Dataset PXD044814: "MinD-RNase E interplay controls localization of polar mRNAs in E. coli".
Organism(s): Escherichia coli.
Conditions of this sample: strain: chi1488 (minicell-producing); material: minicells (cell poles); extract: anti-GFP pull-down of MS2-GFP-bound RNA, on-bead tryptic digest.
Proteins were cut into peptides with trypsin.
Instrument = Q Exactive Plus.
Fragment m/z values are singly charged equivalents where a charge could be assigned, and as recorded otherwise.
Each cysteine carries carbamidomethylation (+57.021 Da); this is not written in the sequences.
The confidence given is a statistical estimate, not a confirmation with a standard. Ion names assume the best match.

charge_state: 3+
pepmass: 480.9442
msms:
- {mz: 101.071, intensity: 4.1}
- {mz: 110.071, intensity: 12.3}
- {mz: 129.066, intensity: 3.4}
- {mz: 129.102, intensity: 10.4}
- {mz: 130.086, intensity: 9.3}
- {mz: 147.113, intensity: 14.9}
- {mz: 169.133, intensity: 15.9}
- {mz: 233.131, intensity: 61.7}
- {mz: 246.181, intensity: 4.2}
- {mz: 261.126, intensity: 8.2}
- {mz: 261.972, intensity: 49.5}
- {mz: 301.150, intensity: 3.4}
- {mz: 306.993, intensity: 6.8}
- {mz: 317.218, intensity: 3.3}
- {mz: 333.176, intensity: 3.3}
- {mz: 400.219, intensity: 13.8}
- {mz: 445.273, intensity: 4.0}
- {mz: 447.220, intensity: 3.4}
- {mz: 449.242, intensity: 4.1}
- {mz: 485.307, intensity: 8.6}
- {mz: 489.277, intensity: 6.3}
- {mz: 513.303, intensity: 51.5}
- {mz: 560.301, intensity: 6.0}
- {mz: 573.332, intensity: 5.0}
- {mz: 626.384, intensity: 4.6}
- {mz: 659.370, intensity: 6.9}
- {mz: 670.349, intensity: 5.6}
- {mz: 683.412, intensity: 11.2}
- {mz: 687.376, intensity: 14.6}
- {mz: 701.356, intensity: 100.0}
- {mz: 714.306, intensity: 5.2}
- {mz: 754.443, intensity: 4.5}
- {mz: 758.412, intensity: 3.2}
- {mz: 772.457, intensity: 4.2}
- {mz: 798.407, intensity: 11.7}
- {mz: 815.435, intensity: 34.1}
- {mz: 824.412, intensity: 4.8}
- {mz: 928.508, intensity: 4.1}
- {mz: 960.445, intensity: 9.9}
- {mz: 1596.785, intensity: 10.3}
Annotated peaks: 147.113 y1; 246.181 y2; 317.218 y3; 445.273 y4; 573.332 y5; 687.376 y6; 758.412 y7; 815.435 y8; 928.508 y9; 301.150 b3; 400.219 b4; 513.303 b5; 626.384 b6; 683.412 b7; 754.443 b8; 129.102 y1-H2O; 130.086 y1-NH3; 670.349 y6-NH3; 798.407 y8-NH3; 485.307 a5; 101.071 imm Q
Interpretation: KGDVIIGANQQAVK [99%]
Chemical formula: C62H109N19O20
Calculated monoisotopic mass: 1439.8096 Da
Matched intensity: 41%
Bond coverage: 11 of 13